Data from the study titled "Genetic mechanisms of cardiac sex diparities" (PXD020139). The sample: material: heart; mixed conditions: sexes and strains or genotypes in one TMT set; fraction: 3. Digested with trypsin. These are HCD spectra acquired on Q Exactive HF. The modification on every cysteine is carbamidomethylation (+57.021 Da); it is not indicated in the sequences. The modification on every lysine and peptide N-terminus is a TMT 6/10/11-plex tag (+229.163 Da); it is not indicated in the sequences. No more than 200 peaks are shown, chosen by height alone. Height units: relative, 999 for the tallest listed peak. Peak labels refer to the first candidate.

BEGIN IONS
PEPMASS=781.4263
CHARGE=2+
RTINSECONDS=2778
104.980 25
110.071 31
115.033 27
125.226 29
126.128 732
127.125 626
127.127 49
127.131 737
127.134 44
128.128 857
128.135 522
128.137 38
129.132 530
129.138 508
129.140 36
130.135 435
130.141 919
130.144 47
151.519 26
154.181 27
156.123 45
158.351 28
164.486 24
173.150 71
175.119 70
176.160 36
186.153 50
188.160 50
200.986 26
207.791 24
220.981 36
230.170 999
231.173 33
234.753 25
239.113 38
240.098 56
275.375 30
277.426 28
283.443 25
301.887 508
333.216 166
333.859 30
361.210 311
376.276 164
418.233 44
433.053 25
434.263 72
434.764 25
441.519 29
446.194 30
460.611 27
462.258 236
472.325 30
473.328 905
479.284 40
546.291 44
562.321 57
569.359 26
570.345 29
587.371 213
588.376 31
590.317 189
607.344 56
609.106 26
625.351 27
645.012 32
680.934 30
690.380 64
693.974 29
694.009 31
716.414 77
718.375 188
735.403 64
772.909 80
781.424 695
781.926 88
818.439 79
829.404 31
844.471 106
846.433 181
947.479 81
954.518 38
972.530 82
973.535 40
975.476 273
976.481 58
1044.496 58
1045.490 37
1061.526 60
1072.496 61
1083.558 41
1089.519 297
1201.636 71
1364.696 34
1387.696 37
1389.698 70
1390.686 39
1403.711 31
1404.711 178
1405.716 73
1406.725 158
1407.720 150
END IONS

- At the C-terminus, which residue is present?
  It is lysine (K).

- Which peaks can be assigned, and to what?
  376.276 y1 +K
473.328 y2 +P
587.371 y3 +N
716.414 y4 +E
844.471 y5 +Q
972.530 y6 +Q
1201.636 y8 +TQ
361.210 b1 +M
462.258 b2 +T
590.317 b3 +Q
718.375 b4 +Q
846.433 b5 +Q
975.476 b6 +E
1089.519 b7 +N
569.359 y3-H2O
570.345 y3-NH3
954.518 y6-H2O
1083.558 y7-NH3
829.404 b5-NH3
1072.496 b7-NH3
333.216 a1
434.263 a2
562.321 a3
690.380 a4
818.439 a5
947.479 a6
1061.526 a7
772.909 precursor-NH3^2
781.424 precursor^2
230.170 whole tag
126.128 reporter
127.125 reporter
127.127 reporter
127.131 reporter
127.134 reporter
128.128 reporter
128.135 reporter
128.137 reporter
129.132 reporter
129.138 reporter
129.140 reporter
130.135 reporter
130.141 reporter
130.144 reporter
231.173 whole tag isotope
588.376 y3 isotope
781.926 precursor^2 isotope
973.535 y6 isotope
976.481 b6 isotope

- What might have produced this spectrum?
  MTQQQENPK (near certain)